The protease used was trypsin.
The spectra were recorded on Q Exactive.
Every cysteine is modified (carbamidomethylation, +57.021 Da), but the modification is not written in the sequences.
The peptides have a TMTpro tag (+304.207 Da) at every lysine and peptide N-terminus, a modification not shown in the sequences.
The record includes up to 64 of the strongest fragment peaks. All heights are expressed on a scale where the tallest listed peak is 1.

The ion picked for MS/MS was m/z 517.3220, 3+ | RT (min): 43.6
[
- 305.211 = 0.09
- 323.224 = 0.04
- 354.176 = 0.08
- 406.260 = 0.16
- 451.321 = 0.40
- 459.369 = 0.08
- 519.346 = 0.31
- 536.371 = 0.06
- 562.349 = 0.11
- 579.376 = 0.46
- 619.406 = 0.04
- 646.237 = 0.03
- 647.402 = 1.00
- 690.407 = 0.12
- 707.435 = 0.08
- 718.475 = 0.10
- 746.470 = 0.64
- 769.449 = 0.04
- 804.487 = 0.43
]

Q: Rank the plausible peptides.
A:
1. TIQVPQQK | 99%

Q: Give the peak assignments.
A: intact tag (305.211), internal PQQ (354.176), b1 (406.260), y1 (451.321), b2 (519.346), y2-NH3 (562.349), y2 (579.376), a3 (619.406), b3 (647.402), y3-NH3 (690.407), y3 (707.435), a4 (718.475), b4 (746.470), y4 (804.487)